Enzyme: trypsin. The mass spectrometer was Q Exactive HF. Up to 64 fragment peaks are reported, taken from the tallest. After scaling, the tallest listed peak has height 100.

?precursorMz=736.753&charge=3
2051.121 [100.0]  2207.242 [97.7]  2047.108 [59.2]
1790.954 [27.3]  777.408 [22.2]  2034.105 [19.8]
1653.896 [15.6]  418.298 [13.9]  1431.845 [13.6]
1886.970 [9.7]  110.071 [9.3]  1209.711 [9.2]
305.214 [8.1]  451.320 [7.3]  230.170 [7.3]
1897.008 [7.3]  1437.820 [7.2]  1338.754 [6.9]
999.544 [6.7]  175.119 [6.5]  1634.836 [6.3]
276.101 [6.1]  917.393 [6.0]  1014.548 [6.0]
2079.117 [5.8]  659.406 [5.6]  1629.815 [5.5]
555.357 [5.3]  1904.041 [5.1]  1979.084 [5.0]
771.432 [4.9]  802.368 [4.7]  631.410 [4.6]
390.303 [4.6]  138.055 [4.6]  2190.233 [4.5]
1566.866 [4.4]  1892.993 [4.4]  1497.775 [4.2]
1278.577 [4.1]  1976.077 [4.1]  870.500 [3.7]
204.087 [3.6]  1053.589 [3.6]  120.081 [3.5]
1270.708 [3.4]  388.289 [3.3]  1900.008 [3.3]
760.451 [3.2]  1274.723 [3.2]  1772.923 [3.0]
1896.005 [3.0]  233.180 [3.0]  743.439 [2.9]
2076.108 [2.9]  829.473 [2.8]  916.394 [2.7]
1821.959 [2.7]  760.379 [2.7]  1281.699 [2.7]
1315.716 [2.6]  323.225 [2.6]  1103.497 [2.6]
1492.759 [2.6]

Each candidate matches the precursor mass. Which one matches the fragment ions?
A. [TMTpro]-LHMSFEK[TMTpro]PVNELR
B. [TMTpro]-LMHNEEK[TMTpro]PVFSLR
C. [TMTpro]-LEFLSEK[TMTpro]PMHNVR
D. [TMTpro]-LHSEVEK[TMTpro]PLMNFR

The answer is [TMTpro]-LHSEVEK[TMTpro]PLMNFR, option D. Count of matched b and y ions: 6 for A, 4 for B, 4 for C and 14 for D.

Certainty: confident, 99%
Peak assignments:
y1 175.119
y6 777.408
y7 1209.711
y8 1338.754
y9 1437.820
y10 1566.866
y11 1653.896
y12 1790.954
b1 418.298
b2 555.357
b4 771.432
b5 870.500
b6 999.544
b7 1431.845
y6-17 760.379
a1 390.303
a4 743.439
int EK[TMTpro]P 659.406
immonium H 110.071
immonium F 120.081
whole tag 305.214